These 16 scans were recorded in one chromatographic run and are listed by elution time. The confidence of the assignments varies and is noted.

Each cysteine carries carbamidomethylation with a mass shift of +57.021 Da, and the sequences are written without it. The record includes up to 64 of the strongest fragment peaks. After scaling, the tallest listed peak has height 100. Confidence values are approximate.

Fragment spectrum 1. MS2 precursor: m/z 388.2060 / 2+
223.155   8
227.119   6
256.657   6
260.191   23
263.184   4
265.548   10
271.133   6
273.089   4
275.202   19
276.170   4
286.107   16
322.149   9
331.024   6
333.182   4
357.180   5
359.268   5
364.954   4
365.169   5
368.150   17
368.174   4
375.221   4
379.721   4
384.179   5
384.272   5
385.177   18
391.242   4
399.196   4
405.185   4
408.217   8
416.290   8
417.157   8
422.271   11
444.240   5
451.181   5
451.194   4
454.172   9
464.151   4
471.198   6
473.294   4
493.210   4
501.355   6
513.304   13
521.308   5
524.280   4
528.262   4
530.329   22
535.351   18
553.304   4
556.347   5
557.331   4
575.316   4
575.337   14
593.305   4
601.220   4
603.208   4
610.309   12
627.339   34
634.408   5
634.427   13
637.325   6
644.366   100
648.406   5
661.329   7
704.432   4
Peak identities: 359.268 is y3 | 416.290 is y4 | 417.157 is b4 | 513.304 is y5-17 | 530.329 is y5 | 627.339 is y6-17 | 644.366 is y6
Candidate peptides:
#1 MNNGIVK | uncertain
Neutral mass: 774.397 Da

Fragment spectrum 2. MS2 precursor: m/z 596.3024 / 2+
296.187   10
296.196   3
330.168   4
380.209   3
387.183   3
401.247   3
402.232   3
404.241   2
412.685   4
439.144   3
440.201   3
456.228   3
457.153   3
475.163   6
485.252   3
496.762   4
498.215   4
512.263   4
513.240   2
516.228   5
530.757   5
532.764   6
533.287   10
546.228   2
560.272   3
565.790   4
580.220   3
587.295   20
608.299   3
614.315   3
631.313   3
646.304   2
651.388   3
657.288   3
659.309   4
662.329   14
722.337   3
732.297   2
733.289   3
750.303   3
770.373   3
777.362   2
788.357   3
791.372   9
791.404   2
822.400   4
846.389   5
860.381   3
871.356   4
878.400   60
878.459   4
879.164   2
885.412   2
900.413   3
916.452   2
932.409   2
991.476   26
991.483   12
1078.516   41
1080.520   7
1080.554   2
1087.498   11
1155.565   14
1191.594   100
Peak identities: 296.196 is b3-18 | 387.183 is y6-18^2 | 475.163 is internal-SEEE | 512.263 is b5-18 | 516.228 is internal-EEEK | 530.757 is y9-18^2 | 533.287 is y4 | 587.295 is parent-18^2 | 662.329 is y5 | 788.357 is b7 | 791.372 is y6 | 878.400 is y7 | 916.452 is b8 | 991.483 is y8 | 1078.516 is y9 | 1191.594 is parent
Candidate peptides:
#1 LSLSEEEKEK | secure
Calculated monoisotopic mass: 1190.6030 Da
Mass error: -10.7 ppm
Explained intensity: 60%
Neutral mass: 1190.590 Da

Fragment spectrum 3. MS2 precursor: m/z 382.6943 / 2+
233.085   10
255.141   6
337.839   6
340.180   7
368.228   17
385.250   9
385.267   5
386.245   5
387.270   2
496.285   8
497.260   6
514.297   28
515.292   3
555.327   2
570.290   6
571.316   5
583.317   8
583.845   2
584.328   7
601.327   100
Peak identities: -
Candidate peptides: unknown
Neutral mass: 763.374 Da

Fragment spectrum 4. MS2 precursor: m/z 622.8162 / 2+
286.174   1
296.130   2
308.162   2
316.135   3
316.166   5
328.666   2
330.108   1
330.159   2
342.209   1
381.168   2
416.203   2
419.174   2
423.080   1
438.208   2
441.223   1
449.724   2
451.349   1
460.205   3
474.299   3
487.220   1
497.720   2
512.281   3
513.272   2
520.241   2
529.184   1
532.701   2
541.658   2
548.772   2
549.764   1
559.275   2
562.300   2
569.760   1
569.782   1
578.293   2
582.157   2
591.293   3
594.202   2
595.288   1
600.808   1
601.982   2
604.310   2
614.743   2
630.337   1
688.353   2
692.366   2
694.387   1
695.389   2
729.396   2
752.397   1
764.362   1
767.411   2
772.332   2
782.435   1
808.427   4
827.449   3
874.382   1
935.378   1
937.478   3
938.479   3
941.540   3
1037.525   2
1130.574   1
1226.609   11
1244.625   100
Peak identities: 296.130 is b6-17^2 | 474.299 is y4 | 694.387 is y6 | 808.427 is y7 | 937.478 is y8 | 938.479 is y8 iso1
Candidate peptides:
#1 HAVENGYTVVR | uncertain
Neutral mass: 1243.618 Da

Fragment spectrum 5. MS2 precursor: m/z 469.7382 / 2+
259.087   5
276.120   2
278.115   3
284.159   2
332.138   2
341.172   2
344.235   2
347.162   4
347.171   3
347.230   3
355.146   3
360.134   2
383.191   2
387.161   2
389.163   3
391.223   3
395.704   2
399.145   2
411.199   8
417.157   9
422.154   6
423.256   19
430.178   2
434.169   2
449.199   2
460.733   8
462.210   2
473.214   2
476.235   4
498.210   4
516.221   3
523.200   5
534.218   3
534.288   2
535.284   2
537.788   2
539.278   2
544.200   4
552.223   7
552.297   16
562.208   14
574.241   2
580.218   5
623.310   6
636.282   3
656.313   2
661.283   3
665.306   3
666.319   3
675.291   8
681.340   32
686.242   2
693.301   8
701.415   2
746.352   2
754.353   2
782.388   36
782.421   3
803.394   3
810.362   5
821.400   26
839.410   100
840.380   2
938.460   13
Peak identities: 341.172 is y5^2 | 360.134 is internal-TEE | 411.199 is y7-18^2 | 417.157 is internal-GTEE | 422.154 is internal-EEY | 423.256 is y3 | 460.733 is parent-18^2 | 498.210 is b5-18 | 516.221 is b5 | 523.200 is internal-TEEY | 534.288 is y4-18 | 552.297 is y4 | 661.283 is b6-18 | 681.340 is y5 | 782.388 is y6 | 821.400 is y7-18 | 839.410 is y7
Candidate peptides:
#1 VGTEEYLK | probable
Calculated monoisotopic mass: 937.4757 Da
Mass error: -14.7 ppm
Explained intensity: 64%
Neutral mass: 937.462 Da

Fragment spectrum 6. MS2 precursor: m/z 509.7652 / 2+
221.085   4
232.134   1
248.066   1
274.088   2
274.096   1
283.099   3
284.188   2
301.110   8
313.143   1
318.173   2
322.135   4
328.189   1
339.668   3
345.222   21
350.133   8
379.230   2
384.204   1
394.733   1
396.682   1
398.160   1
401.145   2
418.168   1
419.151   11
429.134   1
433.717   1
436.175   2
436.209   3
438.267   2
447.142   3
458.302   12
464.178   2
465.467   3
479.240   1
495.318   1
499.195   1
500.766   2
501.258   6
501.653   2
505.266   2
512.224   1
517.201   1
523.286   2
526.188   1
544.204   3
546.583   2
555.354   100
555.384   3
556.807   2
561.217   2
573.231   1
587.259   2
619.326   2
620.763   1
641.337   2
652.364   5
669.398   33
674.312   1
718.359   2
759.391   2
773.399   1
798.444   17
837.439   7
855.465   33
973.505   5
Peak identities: -
Candidate peptides: no peptide assigned
Neutral mass: 1017.516 Da

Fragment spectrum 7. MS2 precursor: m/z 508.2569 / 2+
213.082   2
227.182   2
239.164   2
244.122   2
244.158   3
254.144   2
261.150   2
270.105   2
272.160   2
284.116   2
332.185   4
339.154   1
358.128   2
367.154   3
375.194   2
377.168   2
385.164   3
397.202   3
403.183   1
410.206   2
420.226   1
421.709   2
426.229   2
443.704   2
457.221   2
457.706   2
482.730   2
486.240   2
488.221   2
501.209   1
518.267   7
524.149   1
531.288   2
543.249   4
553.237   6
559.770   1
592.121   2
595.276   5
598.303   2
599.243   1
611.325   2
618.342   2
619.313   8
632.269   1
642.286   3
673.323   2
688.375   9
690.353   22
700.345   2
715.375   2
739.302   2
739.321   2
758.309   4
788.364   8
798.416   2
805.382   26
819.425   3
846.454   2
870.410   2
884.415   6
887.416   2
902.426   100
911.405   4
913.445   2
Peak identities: 244.122 is y2-17 | 261.150 is y2 | 332.185 is y3 | 397.202 is b4 | 403.183 is y7^2 | 518.267 is y4 | 619.313 is y5 | 642.286 is internal-PDATWA | 673.323 is y6-17 | 690.353 is y6 | 788.364 is y7-17 | 805.382 is y7 | 884.415 is y8-18 | 902.426 is y8
Candidate peptides:
#1 LPDATWANK | probable
Calculated monoisotopic mass: 1014.5134 Da
Mass error: -14.0 ppm
Explained intensity: 63%
Neutral mass: 1014.499 Da

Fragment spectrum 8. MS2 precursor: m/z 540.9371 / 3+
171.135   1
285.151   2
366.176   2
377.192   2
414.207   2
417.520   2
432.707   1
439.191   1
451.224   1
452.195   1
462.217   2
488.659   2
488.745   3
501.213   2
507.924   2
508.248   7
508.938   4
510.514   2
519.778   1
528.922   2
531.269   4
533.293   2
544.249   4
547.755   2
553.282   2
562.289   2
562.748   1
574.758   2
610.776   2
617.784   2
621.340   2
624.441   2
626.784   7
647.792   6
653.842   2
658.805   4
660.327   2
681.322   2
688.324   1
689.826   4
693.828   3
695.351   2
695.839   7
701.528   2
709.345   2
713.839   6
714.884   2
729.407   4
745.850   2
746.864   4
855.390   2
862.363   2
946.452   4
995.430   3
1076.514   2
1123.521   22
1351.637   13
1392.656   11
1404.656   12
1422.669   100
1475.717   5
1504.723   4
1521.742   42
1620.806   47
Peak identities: -
Candidate peptides: no peptide assigned
Neutral mass: 1619.789 Da

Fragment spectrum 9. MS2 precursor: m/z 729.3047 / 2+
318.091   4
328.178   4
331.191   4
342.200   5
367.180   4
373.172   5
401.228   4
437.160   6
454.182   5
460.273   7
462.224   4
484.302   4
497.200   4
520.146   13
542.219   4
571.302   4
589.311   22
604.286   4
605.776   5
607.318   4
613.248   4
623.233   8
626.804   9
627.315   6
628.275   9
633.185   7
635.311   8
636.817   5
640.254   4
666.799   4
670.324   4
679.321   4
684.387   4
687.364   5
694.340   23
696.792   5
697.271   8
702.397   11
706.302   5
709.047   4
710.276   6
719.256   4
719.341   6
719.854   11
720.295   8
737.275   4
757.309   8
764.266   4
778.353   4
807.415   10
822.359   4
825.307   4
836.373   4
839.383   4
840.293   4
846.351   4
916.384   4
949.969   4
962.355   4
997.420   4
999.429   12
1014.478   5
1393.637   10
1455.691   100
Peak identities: 331.191 is y3 | 520.146 is b5 | 628.275 is y11^2 | 633.185 is b6-18 | 694.340 is y6 | 720.295 is parent-18^2 | 764.266 is b7 | 807.415 is y7
Candidate peptides:
#1 SDSDDMLSFESPK | probable
Calculated monoisotopic mass: 1456.6028 Da
Mass error: -5.4 ppm
Explained intensity: 16%
Neutral mass: 1456.595 Da

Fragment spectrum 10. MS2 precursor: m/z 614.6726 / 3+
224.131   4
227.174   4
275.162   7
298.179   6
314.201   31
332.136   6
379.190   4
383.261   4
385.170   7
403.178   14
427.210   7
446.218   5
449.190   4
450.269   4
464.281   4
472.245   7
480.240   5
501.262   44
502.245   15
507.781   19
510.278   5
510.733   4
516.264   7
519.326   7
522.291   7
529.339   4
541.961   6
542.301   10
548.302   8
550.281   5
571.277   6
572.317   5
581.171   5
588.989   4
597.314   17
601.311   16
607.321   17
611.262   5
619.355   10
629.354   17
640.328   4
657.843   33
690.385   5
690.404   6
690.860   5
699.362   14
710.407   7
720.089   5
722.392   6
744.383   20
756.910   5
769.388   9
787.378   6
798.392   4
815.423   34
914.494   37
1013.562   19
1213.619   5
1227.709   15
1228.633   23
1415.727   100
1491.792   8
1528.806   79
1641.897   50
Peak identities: -
Candidate peptides: unidentified
Neutral mass: 1840.996 Da

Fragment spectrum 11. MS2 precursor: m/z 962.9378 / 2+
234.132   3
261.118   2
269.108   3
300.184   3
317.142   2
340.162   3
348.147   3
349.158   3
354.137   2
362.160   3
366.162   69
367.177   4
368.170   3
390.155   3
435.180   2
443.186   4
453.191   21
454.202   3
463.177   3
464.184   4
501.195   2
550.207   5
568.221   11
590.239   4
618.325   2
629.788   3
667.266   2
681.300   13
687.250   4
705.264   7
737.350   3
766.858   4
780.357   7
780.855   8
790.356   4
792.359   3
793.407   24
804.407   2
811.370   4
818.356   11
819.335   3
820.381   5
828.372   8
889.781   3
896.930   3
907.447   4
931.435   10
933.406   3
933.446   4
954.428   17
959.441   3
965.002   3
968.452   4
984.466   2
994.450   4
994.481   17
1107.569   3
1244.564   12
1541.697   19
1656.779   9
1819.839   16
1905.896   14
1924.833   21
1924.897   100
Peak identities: 317.142 is internal-SSAA | 390.155 is b5 | 443.186 is b6-18 | 590.239 is b7 | 687.250 is b8-18 | 705.264 is b8 | 790.356 is a9 | 793.407 is y7 | 818.356 is b9 | 907.447 is y8 | 931.435 is b10 | 994.481 is y9 | 1107.569 is y10 | 1819.839 is y18-18 | 1924.897 is parent
Candidate peptides:
#1 SGSSAAEDILSNPDYASLK | probable
Calculated monoisotopic mass: 1923.9062 Da
Mass error: -23.4 ppm
Explained intensity: 39%
Neutral mass: 1923.861 Da

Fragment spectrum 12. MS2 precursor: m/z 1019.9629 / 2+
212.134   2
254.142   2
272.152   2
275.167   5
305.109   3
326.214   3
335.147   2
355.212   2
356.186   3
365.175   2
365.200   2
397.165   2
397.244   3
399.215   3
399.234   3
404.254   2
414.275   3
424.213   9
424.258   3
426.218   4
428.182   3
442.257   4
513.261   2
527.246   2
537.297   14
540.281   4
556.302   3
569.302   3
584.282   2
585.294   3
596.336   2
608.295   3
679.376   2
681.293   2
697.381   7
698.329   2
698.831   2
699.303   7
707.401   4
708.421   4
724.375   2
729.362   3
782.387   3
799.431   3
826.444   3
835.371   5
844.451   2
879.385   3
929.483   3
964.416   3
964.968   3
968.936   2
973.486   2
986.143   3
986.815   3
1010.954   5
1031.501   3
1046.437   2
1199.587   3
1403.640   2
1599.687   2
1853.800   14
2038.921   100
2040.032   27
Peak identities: -
Candidate peptides: unknown
Neutral mass: 2037.911 Da

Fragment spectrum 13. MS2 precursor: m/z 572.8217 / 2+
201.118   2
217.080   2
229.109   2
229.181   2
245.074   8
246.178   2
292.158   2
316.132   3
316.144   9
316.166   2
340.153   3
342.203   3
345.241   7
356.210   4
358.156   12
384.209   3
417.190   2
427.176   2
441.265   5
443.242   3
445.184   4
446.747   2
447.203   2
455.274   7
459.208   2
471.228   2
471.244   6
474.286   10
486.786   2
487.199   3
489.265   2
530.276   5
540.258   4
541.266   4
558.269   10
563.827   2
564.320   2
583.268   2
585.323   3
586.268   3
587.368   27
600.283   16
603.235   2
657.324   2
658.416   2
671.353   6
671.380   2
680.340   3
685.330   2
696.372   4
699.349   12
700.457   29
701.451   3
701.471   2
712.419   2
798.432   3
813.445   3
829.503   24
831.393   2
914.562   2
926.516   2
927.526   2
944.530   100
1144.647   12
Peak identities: 201.118 is b2 | 217.080 is internal-DE-28 | 245.074 is internal-DE | 246.178 is y2 | 316.144 is b3 | 345.241 is y3 | 358.156 is internal-IDE | 417.190 is a4 | 427.176 is b4-18 | 441.265 is internal-IEVV | 445.184 is b4 | 474.286 is y4 | 530.276 is a5 | 540.258 is b5-18 | 558.269 is b5 | 587.368 is y5 | 671.353 is b6 | 700.457 is y6 | 829.503 is y7 | 926.516 is y8-18 | 927.526 is y8-18 iso1 | 944.530 is y8
Candidate peptides:
#1 SIDELIEVVK | probable
Calculated monoisotopic mass: 1143.6387 Da
Mass error: -8.6 ppm
Explained intensity: 66%
Neutral mass: 1143.629 Da

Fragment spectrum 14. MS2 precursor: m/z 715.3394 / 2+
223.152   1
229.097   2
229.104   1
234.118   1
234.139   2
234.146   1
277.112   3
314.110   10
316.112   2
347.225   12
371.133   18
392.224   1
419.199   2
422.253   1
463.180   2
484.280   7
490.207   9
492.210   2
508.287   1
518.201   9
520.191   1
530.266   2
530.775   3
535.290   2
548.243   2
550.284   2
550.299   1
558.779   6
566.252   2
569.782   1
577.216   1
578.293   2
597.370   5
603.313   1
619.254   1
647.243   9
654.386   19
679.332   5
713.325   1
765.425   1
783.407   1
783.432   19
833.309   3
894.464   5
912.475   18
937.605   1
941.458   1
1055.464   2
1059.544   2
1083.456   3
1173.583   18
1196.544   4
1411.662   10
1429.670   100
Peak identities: -
Candidate peptides: no peptide assigned
Neutral mass: 1428.664 Da

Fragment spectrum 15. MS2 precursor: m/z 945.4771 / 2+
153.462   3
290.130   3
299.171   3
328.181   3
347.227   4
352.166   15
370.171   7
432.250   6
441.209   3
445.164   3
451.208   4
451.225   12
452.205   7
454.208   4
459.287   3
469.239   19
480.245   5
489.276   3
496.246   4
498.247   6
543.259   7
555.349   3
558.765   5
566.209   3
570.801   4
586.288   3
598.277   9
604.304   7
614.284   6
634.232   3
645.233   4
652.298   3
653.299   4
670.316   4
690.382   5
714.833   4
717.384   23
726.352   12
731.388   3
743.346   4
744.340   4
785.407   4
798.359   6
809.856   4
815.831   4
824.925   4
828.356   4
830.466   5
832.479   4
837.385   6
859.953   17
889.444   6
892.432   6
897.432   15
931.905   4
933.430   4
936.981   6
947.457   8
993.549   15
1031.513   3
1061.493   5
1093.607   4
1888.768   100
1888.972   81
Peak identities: 352.166 is b4-18 | 370.171 is b4 | 432.250 is y4 | 451.225 is b5-18 | 452.205 is b5-17 | 469.239 is b5 | 489.276 is y5 | 586.288 is y6-18 | 598.277 is b6 | 604.304 is y6 | 652.298 is b7-17 | 717.384 is y7 | 798.359 is b8 | 830.466 is y8 | 859.953 is y16^2 | 897.432 is b9 | 936.981 is parent-17^2 | 993.549 is y9
Candidate peptides:
#1 GNPTVEAEVYLLDGTVGR | secure
Calculated monoisotopic mass: 1888.9531 Da
Mass error: -7.1 ppm
Explained intensity: 32%
Neutral mass: 1888.940 Da

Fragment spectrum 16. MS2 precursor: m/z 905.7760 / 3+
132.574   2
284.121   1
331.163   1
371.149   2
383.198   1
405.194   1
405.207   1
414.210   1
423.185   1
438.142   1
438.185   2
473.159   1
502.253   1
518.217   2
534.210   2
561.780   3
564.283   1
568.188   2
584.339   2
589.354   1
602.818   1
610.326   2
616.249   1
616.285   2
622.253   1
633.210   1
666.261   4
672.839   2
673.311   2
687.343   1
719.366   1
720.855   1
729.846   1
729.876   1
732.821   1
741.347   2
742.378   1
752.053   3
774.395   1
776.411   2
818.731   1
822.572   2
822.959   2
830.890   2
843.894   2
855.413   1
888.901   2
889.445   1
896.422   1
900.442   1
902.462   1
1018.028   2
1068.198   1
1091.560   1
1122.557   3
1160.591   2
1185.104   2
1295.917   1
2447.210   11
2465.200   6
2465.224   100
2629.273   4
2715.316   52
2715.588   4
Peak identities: 284.121 is internal-PDA | 414.210 is internal-INW | 561.780 is y9^2 | 1018.028 is y17^2 | 1091.560 is y18^2 | 1122.557 is y9 | 2447.210 is y21-18 | 2465.224 is y21 | 2715.316 is parent
Candidate peptides:
#1 SYPDAFTDLKDININWDDFGKLK | uncertain
Neutral mass: 2714.306 Da

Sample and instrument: The protease used was trypsin.